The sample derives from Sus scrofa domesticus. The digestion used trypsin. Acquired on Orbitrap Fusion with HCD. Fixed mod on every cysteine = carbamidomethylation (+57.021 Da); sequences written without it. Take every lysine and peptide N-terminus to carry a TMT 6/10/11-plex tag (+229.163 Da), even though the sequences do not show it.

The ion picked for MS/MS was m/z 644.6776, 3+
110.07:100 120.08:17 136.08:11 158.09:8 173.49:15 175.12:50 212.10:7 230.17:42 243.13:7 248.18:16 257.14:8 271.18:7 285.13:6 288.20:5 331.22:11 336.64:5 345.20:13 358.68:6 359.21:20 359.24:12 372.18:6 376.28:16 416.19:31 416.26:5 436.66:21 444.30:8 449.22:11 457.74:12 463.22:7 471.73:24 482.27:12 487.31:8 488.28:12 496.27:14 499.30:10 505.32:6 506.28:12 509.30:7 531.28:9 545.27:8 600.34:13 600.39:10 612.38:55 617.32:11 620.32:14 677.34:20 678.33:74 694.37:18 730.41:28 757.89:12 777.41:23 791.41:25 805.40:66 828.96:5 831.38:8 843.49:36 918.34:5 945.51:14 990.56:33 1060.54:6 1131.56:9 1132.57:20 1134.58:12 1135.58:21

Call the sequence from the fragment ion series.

With a charge of 3+, the precursor at m/z 644.6776 amounts to 1931.011 Da as a neutral molecule.

Stepping through the y ions from the C-terminus, beginning from water plus a proton (19.018):
y1 175.12: +156.10 = R
y2 288.20: +113.08 = L/I
y3 359.24: +71.04 = A
y4 488.28: +129.04 = E
y5 617.32: +129.04 = E
y6 730.41: +113.09 = L/I
y7 843.49: +113.08 = L/I
y8 990.56: +147.07 = F
Beyond the last y ion, up to the whole peptide (MH+): 941.46 = a stretch of undetermined residues

b-ion series, N-terminus onward, starting at 1.007 (a proton):
b1 359.21: +358.20 = E with the terminal +229.16
b2 506.28: +147.07 = F
b3 620.32: +114.04 = N
b4 677.34: +57.02 = G
b5 805.40: +128.06 = Q

The complement of y 990.56 lies 137.07 from b 805.40: H

The match is EFNGQHFILEEAIR (calculated mass 1931.010 Da). Note that the steps do not separate L from I.

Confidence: 0.99
Matched peaks:
  110.07 imm. H
  120.08 imm. F
  158.09 y1-NH3
  175.12 y1
  230.17 intact tag
  243.13 int LE
  257.14 int HF-CO
  271.18 y2-NH3
  285.13 int HF
  288.20 y2
  331.22 a1
  359.21 b1
  359.24 y3
  372.18 int LEE
  463.22 b6-NH3 2+
  471.73 b6 2+
  488.28 y4
  506.28 b2
  545.27 b7 2+
  617.32 y5
  620.32 b3
  677.34 b4
  730.41 y6
  777.41 a5
  805.40 b5
  843.49 y7
  990.56 y8
Probable second peptide in the scan: DFADIPNLR [z=2] - y4 499.30, y5 612.38, b4 678.33, b5 791.41, y8 945.51